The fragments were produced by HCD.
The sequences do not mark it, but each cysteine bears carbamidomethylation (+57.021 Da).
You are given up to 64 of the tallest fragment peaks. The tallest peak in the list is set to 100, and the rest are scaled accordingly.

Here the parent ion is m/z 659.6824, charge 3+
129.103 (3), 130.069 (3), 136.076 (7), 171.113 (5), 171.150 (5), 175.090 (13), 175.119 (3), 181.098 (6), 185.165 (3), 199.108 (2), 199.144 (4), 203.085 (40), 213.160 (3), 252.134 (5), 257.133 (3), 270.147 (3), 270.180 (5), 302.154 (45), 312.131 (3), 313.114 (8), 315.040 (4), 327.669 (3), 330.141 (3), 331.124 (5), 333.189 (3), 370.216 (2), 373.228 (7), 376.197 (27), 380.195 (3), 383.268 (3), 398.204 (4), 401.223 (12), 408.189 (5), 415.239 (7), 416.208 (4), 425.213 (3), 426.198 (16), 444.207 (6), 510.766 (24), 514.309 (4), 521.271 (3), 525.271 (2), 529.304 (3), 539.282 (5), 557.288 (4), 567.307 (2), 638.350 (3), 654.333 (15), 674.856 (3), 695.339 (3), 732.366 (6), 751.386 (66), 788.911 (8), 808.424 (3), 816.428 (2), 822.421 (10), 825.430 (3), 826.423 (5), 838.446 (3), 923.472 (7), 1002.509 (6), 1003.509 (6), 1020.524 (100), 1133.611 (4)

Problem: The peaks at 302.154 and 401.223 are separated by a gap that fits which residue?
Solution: The observed gap, 99.069, agrees with the residue mass of valine (V), 99.068.

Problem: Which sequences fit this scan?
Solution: MAVVLN[+0.9840]GGTIPTAPPSHTGR (prob. 99%)

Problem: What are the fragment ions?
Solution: 1020.524 y_10+ | 751.386 y_7+ | 302.154 b_3+ | 203.085 b_2+ | 376.197 y_7++ | 510.766 y_10++ | 654.333 y_6+ | 175.090 a_2+ | 401.223 b_4+ | 822.421 y_8+ | 788.911 y_16++ | 373.228 a_4+ | 923.472 y_9+ | 732.366 y_15++ | 1003.509 y_10-H2O+ isotope | 181.098 int(PT-H2O) | 1002.509 y_10-H2O+ | 826.423 b_9-H2O+ | 270.180 int(AVV) | 171.150 int(VV-CO) | 331.124 int(N[+0.9840]GGT) | 252.134 int(PTA-H2O) | 171.113 int(AV) | 199.144 int(VV) | 514.309 b_5+ | 1133.611 y_11+ | 270.147 int(PTA) | 383.268 int(AVVL) | 674.856 y_14++ | 327.669 y_6++ | 213.160 int(VL) | 838.446 y_17++ | 185.165 int(VL-CO) | 333.189 y_3+ | 175.119 y_1+ | 567.307 y_11++ | 199.108 int(PT)

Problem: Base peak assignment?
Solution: The peak at m/z 1020.524 belongs to y_10+, i.e. the last 10 residues (PTAPPSHTGR), charge 1+.

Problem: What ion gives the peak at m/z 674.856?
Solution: The signal at m/z 674.856 is annotated y_14++: the last 14 residues (GGTIPTAPPSHTGR), charge 2+.

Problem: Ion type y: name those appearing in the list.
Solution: y1, y3, y6, y7, y8, y9, y10, y11, y14, y15, y16 and y17.